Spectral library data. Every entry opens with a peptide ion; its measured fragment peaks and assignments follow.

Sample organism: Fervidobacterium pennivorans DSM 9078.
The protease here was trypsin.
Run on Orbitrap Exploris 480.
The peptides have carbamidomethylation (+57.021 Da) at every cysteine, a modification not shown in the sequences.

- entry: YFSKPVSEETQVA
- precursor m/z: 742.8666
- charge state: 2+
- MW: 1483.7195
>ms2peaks
120.081=301 = Imm-F;
129.102=498;
136.076=871 = Imm-Y;
147.113=84;
169.134=87 = internal PV-CO;
175.119=122;
183.113=86;
185.165=118;
189.123=424 = y2+;
195.075=76;
197.128=73 = internal PV;
198.125=70 = internal SK-H2O;
200.139=93;
212.103=98 = internal TQ-H2O;
213.087=77;
213.160=201;
216.134=388 = internal SK;
217.082=117 = internal SE;
226.543=244;
230.113=377 = internal TQ;
232.119=92;
255.145=347;
272.171=123;
283.144=999 = a2+;
299.171=102 = y3-H2O+;
311.138=429 = b2+;
322.188=96;
346.125=97 = internal SEE;
398.171=91 = b3+;
436.254=85;
454.267=104;
466.189=87;
531.747=77;
534.256=118 = b9++;
542.246=159 = internal PVSEE;
575.774=148 = b10-H2O++;
580.274=362;
584.293=68;
584.784=129 = b10++;
625.289=92;
643.299=101;
699.422=108;
722.386=151 = b6+;
725.409=326;
726.403=254;
753.360=69;
757.373=162;
771.358=164;
809.409=81;
840.408=244;
858.421=126;
875.454=93;
899.456=67;
938.464=192 = b8+;
968.459=117;
986.478=191;
1062.500=109;
1067.503=307 = b9+;
1069.520=67;
1150.543=216 = b10-H2O+;
1159.541=180;
1168.550=175 = b10+;
1278.594=82 = b11-H2O+;
1296.611=203 = b11+
Confidence: near certain, 99%

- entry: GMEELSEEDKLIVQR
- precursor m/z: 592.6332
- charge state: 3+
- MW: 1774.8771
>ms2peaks
120.081=999;
129.102=344;
133.061=86;
136.076=912;
143.117=219;
157.096=128;
161.074=930 = a2+;
175.119=488 = y1+;
185.092=77;
189.069=433 = b2+;
199.181=99;
201.123=106;
215.140=130;
217.082=142;
219.149=598;
226.561=294;
231.097=96;
241.081=136;
244.093=295;
247.144=132;
259.092=265;
272.172=453;
303.179=140 = y2+;
316.132=115;
355.071=149;
383.191=237;
385.255=98;
402.244=357 = y3+;
403.206=315;
432.234=222;
515.329=359 = y4+;
517.219=77;
545.286=148;
549.224=114;
565.314=106 = y9++;
587.333=105;
608.829=614 = y10++;
628.417=260 = y5+;
642.429=104;
644.372=80;
645.345=247;
665.371=455 = y11++;
673.348=113;
699.393=90;
720.888=107 = y12-H2O++;
729.891=253 = y12++;
756.371=93;
756.526=179;
757.468=159;
765.422=240;
774.389=352;
785.411=260 = y13-H2O++;
788.371=209;
789.376=220;
794.413=328 = y13++;
796.330=102;
815.433=97;
871.540=224 = y7+;
936.379=148;
1000.597=226;
1086.623=114;
1129.625=154 = y9+;
1173.659=171;
1216.649=300 = y10+
Confidence: near certain, 99%

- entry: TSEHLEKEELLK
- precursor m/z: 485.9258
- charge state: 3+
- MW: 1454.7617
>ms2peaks
120.080=85;
127.050=46;
129.102=999 = y1-H2O+;
130.086=326 = y1-NH3+;
136.075=231;
143.081=71;
143.117=136;
147.112=450 = y1+;
161.092=219 = a2+;
171.076=44 = b2-H2O+;
171.112=77;
173.128=42;
175.119=144;
189.086=132 = b2+;
197.128=66;
197.164=91;
201.123=66;
215.138=144;
226.154=42;
226.552=56;
240.133=55;
242.185=48 = y2-H2O+;
243.133=79;
244.165=91;
249.097=70;
251.149=60;
255.144=72;
260.196=139 = y2+;
267.108=93;
347.191=59;
354.135=93;
372.180=51;
373.279=58 = y3+;
440.241=51;
457.278=42;
468.241=76;
469.238=42;
478.263=73;
479.922=45 = prec-H2O+++;
502.323=60 = y4+;
517.302=65;
542.245=58 = b9++;
569.825=218 = y9++;
596.263=45;
613.359=43 = y5-H2O+;
616.339=101;
625.345=64 = y10-H2O++;
631.351=185;
632.341=60;
634.348=89 = y10++;
643.292=105;
646.349=43;
677.862=306 = y11++;
697.305=55;
730.409=82;
731.365=352;
759.459=85 = y6+;
783.448=43;
793.417=68;
844.449=244;
854.445=43;
888.499=137 = y7+;
1001.584=148 = y8+;
1095.529=48
Confidence: near certain, 99%